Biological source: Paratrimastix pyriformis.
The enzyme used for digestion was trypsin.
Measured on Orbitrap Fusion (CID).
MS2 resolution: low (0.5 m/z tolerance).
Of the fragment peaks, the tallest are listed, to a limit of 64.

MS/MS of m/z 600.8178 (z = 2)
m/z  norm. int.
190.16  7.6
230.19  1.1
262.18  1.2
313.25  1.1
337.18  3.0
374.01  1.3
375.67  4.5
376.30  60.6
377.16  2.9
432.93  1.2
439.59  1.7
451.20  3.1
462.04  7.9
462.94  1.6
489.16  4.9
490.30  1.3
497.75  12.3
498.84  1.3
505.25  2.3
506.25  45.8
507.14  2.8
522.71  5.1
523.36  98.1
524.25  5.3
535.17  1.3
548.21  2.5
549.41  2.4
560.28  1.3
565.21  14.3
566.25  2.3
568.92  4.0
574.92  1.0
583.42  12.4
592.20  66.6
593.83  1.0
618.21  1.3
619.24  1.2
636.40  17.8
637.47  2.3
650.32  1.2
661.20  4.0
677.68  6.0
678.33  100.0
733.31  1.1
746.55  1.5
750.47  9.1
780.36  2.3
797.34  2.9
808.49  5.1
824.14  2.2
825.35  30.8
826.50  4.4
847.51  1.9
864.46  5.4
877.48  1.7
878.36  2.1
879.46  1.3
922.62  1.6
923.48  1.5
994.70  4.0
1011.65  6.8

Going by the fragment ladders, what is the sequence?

The precursor at m/z 600.8178 with charge 2+ has a neutral mass of 1199.621 Da.

Beginning at water plus a proton (19.018), read the y ions from the C-terminus:
y1 376.30: +357.28 = K(+229.16)
y2 523.36: +147.06 = F
y3 636.40: +113.04 = L/I
y4 750.47: +114.07 = N
y5 864.46: +113.99 = N
y6 1011.65: +147.19 = F
Spacing between the final y ion and MH+: 188.98 = an unresolved gap

b ladder, starting at 1.007 for a proton, read from the N-terminus:
b(n) 190.16: +189.15 = an unresolved gap
b(n) 337.18: +147.02 = F
b(n) 451.20: +114.02 = N
b(n) 565.21: +114.01 = N
b(n) 678.33: +113.12 = L/I
b(n) 825.35: +147.02 = F
Last b ion to whole peptide (MH+, less water): 357.27 = K(+229.16)

From these steps alone: <189.15>FNNLFK(+229.16). Leu and Ile weigh the same, so both are written L.

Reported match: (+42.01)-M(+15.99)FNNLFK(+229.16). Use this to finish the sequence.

189.15: (+42.01)-M(+15.99), 189.046 by calculation
Whole peptide: calculated 1199.621 Da, measured 1199.621.

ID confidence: 0.99
Explained peaks: b1 (190.16) | b2 (337.18) | y4++ (375.67) | y1 (376.30) | y1 isotope (377.16) | b3 (451.20) | y2-H2O (505.25) | y6++ (506.25) | y2 (523.36) | y2 isotope (524.25) | b4-NH3 (548.21) | b4 (565.21) | b4 isotope (566.25) | parent-H2O++ (592.20) | y3 (636.40) | y3 isotope (637.47) | b5-NH3 (661.20) | b5 (678.33) | y4 (750.47) | a6 (797.34) | b6-NH3 (808.49) | b6 (825.35) | b6 isotope (826.50) | y5 (864.46) | y6 (1011.65)